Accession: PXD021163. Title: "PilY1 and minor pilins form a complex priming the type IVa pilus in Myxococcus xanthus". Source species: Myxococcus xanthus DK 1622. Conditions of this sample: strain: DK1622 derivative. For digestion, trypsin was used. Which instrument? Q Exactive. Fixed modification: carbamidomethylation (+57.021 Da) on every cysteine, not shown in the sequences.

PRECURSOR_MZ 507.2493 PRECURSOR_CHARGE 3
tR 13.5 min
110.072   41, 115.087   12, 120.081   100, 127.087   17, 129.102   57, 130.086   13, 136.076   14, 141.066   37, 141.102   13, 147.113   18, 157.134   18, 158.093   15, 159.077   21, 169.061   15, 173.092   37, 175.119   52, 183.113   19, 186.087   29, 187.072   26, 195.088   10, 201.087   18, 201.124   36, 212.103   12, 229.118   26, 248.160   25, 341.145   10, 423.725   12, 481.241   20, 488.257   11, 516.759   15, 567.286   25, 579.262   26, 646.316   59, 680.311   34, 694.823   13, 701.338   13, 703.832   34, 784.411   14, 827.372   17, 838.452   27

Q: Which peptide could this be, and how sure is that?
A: LDGTTAN(deam)RGEVTER
Match confidence: high

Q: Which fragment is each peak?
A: 175.119 y1+; 423.725 y7++; 481.241 y8++; 516.759 y9++; 567.286 y10++; 646.316 y12++; 703.832 y13++; 229.118 b2+; 158.093 y1-NH3+; 694.823 y13-H2O++; 201.124 a2+

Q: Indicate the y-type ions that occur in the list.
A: y1, y7, y8, y9, y10, y12 and y13.